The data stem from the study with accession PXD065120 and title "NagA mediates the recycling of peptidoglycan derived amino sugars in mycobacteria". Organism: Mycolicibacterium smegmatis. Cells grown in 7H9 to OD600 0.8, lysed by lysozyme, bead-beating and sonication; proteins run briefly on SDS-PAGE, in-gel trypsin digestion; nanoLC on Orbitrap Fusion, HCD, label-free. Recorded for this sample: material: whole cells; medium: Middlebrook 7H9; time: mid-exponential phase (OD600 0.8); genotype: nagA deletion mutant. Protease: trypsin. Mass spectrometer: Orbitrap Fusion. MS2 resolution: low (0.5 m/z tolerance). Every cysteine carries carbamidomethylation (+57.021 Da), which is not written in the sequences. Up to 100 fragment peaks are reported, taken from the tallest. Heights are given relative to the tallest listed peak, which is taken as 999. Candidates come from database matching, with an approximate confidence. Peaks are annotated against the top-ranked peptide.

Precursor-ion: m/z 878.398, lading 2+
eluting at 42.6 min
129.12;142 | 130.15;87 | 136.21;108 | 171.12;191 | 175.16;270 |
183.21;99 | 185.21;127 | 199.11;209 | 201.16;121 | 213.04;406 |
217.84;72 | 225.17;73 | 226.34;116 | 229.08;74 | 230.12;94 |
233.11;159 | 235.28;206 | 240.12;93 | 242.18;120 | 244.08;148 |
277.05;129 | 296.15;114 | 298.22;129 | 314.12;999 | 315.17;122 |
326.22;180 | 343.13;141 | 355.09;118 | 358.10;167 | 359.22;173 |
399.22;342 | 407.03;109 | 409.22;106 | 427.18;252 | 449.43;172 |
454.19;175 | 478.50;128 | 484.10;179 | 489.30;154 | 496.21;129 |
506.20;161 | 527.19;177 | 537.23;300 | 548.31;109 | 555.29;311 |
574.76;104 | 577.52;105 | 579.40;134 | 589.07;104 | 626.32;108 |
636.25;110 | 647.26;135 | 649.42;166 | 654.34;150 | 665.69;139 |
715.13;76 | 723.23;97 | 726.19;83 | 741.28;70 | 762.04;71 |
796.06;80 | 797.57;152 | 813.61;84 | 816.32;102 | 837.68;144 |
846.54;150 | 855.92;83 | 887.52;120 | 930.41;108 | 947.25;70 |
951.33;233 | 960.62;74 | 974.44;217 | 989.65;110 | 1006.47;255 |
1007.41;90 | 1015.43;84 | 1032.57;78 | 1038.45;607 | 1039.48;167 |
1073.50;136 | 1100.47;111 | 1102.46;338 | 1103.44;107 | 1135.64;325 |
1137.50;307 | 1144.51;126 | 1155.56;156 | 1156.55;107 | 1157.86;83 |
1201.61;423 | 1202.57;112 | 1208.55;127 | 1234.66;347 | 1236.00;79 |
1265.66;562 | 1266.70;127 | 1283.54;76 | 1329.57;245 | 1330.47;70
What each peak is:
- y1, 175.16
- y4, 496.21
- y6, 726.19
- y9, 1015.43
- y10, 1102.46
- y11, 1201.61
- y13, 1329.57
- b2, 199.11
- b3, 314.12
- b4, 427.18
- b5, 484.10
- b6, 555.29
- b7, 654.34
- b8, 741.28
- b3-H2O, 296.15
- b4-H2O, 409.22
- b6-H2O, 537.23
- b7-H2O, 636.25
- a2, 171.12
- a4, 399.22
- a7, 626.32
- y10 isotope, 1103.44
- y11 isotope, 1202.57
- y13 isotope, 1330.47
Top candidate: TPDIGAVSAM[Oxidation]AETM[Oxidation]SSR - high
Modifications: oxidation on M10 and oxidation on M14 | Calculated monoisotopic mass: 1754.7815 Da | Backbone bonds with an ion: 10 of 16 | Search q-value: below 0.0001 | Protein match: asparagine synthase (glutamine-hydrolyzing) (MSMEI_2532, I7FBU9) | Location: 14-30 | Taxon: Mycolicibacterium smegmatis | Order not shown by the fragments: T1-P2, A9-A11, E12-T13, M14-S16